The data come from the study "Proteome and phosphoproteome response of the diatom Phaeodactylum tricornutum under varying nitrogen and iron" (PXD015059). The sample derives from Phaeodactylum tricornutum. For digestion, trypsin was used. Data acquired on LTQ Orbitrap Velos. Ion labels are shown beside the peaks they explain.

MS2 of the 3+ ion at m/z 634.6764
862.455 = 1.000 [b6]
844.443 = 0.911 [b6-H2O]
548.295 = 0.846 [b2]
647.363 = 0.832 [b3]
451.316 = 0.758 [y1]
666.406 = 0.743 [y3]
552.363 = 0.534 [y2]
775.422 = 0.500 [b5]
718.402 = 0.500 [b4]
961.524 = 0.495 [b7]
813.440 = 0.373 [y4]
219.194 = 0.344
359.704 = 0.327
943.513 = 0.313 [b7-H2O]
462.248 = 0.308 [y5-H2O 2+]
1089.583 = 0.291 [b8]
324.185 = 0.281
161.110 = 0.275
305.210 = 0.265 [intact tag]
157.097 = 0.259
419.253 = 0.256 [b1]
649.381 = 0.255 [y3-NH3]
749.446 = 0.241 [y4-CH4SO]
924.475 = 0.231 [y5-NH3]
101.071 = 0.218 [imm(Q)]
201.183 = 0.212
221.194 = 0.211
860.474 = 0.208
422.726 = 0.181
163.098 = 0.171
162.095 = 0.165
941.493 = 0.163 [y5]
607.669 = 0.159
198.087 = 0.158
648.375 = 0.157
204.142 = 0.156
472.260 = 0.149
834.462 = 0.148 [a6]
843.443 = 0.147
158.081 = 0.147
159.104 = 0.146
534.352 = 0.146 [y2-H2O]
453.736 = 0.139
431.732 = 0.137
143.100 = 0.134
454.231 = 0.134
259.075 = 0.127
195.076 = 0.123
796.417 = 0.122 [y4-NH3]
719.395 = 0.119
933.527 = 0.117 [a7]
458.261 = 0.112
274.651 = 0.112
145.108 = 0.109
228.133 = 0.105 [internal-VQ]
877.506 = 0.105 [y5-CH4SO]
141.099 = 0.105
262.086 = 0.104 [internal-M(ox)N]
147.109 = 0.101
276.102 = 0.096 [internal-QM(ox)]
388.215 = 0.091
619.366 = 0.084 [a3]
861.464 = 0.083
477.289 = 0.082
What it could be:
* (itraq8)-NEVAGSVQM(ox)NTK(itraq8) [very high]
PTMs: an iTRAQ 8-plex tag on the N-terminus, oxidation on M9 and an iTRAQ 8-plex tag on K12
Calculated monoisotopic mass: 1901.0138 Da
Precursor error: -3.4 ppm
Explained intensity: 67%
Bonds covered: 11 of 11
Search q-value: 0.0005
Protein: MHD domain-containing protein (AP2mu, B7FSB1)
Location: 194-205
Organism: Phaeodactylum tricornutum
Order not fixed by the main ion series: none